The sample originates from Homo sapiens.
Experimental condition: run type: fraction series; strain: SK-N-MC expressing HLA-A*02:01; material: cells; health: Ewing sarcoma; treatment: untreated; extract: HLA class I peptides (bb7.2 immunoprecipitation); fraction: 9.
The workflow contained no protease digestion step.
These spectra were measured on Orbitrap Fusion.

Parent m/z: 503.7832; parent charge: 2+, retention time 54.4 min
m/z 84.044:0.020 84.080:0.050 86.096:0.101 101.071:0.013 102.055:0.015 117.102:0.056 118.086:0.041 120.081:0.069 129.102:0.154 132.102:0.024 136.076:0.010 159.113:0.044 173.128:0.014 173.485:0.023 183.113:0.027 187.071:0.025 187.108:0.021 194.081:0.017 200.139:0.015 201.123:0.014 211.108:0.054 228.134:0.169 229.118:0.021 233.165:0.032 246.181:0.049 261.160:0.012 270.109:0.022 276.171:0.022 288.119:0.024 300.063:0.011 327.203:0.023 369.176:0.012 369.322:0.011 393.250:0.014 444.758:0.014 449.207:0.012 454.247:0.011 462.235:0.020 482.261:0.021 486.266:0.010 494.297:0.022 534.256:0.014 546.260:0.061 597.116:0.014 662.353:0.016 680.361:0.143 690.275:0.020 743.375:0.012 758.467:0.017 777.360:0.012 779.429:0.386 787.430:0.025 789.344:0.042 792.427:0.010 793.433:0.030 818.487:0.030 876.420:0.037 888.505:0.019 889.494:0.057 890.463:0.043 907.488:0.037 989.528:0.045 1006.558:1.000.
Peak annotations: 118.086 (y1), 246.181 (y2), 393.250 (y3), 494.297 (y4), 680.361 (y6), 779.429 (y7), 907.488 (y8), 454.247 (y8 2+), 228.134 (b2), 327.203 (b3), 662.353 (y6-H2O), 890.463 (y8-NH3), 211.108 (b2-NH3), 743.375 (b7-H2O), 200.139 (a2), 1006.558 (prec), 270.109 (GET-H2O internal), 288.119 (GET internal), 84.044 (Imm-E-H2O), 84.080 (Imm-K-NH3), 101.071 (Imm-Q), 102.055 (Imm-E), 120.081 (Imm-F)
Best candidate: VQVGETFKV
Confidence in the match: 0.99
Mods: none; Calculated monoisotopic mass: 1005.5495 Da; Precursor mass error: +2.3 ppm; Matched intensity: 66%; Cleavages seen: 7 of 8; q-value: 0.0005; Observed mass: 1005.552 Da; Order not fixed by the main ion series: G4-E5